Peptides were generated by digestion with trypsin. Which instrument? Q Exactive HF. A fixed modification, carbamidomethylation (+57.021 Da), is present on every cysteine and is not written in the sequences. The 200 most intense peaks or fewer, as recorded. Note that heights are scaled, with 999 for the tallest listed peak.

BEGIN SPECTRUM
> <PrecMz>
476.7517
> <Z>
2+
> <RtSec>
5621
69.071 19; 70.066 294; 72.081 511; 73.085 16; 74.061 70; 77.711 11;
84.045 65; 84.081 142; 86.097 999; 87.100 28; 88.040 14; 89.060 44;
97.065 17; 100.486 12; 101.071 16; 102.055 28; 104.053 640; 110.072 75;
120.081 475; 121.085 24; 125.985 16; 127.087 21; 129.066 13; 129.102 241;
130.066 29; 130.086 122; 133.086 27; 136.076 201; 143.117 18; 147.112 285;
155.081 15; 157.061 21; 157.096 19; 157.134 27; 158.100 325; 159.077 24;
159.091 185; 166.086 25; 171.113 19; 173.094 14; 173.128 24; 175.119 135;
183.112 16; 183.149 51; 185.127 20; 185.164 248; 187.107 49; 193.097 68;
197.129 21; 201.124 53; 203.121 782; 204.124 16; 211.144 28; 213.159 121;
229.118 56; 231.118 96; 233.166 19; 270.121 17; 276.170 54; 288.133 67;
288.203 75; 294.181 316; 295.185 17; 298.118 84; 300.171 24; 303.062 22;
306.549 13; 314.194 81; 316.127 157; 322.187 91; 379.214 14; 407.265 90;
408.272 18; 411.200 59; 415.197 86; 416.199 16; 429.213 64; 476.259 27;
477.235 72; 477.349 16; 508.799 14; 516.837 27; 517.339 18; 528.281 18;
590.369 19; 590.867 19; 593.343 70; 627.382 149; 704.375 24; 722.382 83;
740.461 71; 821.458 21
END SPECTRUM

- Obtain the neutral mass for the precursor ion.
  In daltons, 951.489, from (m/z − 1.00728) × 2.

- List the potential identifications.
  - MVEWLFK - high, 99%

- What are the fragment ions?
  Imm-V = 72.081 | Imm-V M+1 = 73.085 | Imm-E-H2O = 84.045 | Imm-K-NH3 = 84.081 | Imm-L/I = 86.097 | Imm-L/I M+1 = 87.100 | Imm-E = 102.055 | Imm-M = 104.053 | Imm-F = 120.081 | Imm-F M+1 = 121.085 | y1-H2O = 129.102 | y1-NH3 = 130.086 | y1 = 147.112 | Imm-W = 159.091 | int(VE-CO) = 201.124 | a2 = 203.121 | a2 M+1 = 204.124 | int(VE) = 229.118 | b2 = 231.118 | y2-H2O = 276.170 | int(EW-CO) = 288.133 | y2 = 294.181 | y2 M+1 = 295.185 | int(EW-H2O) = 298.118 | int(WL) = 300.171 | int(EW) = 316.127 | y3 = 407.265 | y3 M+1 = 408.272 | int(EWL-H2O) = 411.200 | int(VEW) = 415.197 | int(VEW) M+1 = 416.199 | int(EWL) = 429.213 | int(VEWL) = 528.281 | y4 = 593.343 | y5-H2O = 704.375 | y5 = 722.382 | y6 = 821.458

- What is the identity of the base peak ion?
  m/z 86.097 is due to Imm-L/I, that is, the immonium ion of leucine or isoleucine.

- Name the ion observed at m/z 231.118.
  The annotation at m/z 231.118 is b2, which stands for the first 2 residues (MV), charge 1+.

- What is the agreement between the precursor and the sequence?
  A theoretical m/z of 476.7517 puts the error at 0.0 ppm.

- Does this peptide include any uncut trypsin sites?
  No, none.